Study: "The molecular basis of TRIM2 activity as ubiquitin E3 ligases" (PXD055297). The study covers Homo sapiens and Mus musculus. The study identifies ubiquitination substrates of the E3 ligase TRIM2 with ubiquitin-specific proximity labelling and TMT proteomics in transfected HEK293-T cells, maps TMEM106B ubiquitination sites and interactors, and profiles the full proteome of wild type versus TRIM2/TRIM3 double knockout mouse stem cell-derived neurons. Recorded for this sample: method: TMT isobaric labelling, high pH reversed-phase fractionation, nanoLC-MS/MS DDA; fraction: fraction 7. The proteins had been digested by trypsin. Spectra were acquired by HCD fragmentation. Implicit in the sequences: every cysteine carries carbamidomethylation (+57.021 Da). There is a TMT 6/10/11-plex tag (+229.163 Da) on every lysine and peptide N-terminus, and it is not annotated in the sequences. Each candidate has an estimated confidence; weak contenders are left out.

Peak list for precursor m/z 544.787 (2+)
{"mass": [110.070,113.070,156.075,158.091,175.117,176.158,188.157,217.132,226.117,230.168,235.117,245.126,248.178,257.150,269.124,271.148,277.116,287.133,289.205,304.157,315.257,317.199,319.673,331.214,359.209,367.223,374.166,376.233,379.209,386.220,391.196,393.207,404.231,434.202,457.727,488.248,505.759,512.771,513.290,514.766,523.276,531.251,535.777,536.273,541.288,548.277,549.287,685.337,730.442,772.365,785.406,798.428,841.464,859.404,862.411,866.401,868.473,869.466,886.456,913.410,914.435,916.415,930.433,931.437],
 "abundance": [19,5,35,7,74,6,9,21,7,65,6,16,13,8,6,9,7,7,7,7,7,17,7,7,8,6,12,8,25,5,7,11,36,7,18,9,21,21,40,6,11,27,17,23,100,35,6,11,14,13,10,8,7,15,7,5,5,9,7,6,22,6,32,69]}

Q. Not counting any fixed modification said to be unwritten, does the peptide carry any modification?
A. Negative.

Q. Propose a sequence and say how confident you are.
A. SSHPFER (near certain)

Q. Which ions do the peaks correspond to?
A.
175.117 y_1 +R
304.157 y_2 +E
548.277 y_4 +PF
685.337 y_5 +H
772.365 y_6 +S
317.199 b_1 +S
404.231 b_2 +S
541.288 b_3 +H
319.673 b_4²⁺ +P
785.406 b_5 +F
393.207 b_5²⁺
457.727 b_6²⁺ +E
158.091 y_1-NH3
287.133 y_2-NH3
434.202 y_3-NH3
531.251 y_4-NH3
386.220 b_2-H2O
523.276 b_3-H2O
289.205 a_1
376.233 a_2
513.290 a_3
535.777 prec-H2O²⁺
536.273 prec-NH3²⁺
217.132 int PF-CO
235.117 int HP
245.126 int PF
277.116 int FE
374.166 int PFE
110.070 H immonium
230.168 cleaved tag

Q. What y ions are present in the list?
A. y1, y2, y4, y5 and y6.

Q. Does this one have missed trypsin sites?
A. There are none.

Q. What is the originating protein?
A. Protein dispatched homolog 1 (DISP1, Q96F81, Homo sapiens), residues 757 to 763; the same sequence is also encoded elsewhere (other genes: 2).

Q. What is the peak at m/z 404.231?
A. m/z 404.231 is identified as b_2, representing the first 2 residues (SS), charge 1+.